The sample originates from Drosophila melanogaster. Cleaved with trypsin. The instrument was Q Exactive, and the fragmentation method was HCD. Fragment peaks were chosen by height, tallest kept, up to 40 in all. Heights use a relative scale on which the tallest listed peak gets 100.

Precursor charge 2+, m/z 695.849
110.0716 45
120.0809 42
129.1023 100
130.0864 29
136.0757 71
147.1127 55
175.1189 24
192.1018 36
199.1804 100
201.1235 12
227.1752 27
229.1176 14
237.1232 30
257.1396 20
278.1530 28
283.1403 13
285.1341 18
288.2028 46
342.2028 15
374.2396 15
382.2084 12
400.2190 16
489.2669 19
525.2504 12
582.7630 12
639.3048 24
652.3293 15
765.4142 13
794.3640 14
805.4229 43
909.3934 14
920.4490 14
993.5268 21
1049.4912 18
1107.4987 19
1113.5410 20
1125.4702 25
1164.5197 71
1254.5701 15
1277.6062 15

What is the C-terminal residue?
K (lysine).

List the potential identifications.
LLDEDIREEMK (0.99)

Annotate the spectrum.
129.1023	y1-H2O
130.0864	y1-NH3
147.1127	y1
199.1804	a2
201.1235	LD-CO internal
227.1752	b2
229.1176	LD internal
278.1530	y2
342.2028	b3
525.2504	y8^2+
582.7630	y9^2+
639.3048	y10^2+
805.4229	y6
920.4490	y7
1049.4912	y8
1113.5410	b9
1164.5197	y9
1277.6062	y10

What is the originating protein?
cyclin-dependent kinase (Eip63E, M9PE01), residues 147 to 157; it is shared, with other genes numbering 2.